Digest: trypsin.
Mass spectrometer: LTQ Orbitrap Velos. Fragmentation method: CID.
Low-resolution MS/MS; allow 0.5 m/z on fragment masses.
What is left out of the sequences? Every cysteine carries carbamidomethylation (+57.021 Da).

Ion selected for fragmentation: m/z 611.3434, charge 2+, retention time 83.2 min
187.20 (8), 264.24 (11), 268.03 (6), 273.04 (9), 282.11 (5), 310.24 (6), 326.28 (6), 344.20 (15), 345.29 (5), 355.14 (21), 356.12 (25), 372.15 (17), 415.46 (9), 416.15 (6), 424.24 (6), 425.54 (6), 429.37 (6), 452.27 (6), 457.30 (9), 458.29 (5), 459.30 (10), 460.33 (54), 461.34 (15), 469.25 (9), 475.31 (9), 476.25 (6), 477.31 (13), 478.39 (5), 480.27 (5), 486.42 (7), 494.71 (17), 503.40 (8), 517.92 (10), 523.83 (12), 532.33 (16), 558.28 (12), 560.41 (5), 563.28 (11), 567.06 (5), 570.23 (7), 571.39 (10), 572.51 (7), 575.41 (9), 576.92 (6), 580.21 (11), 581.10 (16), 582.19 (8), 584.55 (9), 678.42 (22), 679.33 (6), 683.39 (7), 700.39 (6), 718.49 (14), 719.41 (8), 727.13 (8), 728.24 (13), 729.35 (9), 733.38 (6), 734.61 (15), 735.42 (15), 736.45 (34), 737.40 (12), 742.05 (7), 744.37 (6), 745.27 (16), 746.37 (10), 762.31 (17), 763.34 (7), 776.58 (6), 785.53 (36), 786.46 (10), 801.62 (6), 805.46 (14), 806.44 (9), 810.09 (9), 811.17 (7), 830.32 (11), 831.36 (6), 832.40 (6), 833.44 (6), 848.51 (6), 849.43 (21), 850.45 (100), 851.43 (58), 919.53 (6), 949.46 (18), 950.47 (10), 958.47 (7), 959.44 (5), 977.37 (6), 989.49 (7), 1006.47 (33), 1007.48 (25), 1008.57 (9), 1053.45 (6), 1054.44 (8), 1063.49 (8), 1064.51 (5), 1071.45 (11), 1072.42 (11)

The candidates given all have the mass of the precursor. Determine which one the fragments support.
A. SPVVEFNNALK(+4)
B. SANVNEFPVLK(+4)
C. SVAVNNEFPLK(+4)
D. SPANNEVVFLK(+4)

Option: B; peptide: SANVNEFPVLK(+4). Ion types: b and y; matched: 6 for A, 15 for B, 5 for C and 4 for D.

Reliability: 0.99
Identified fragments:
264.24 y2
460.33 y4
736.45 y6
850.45 y7
949.46 y8
475.31 y8²⁺
1063.49 y9
532.33 y9²⁺
273.04 b3
372.15 b4
762.31 b7
958.47 b9
1071.45 b10
355.14 b4-NH3
469.25 b5-NH3
744.37 b7-H2O
745.27 b7-NH3
1053.45 b10-H2O
1054.44 b10-NH3
344.20 a4
461.34 y4 iso1
737.40 y6 iso1
763.34 b7 iso1
851.43 y7 iso1
950.47 y8 iso1
1064.51 y9 iso1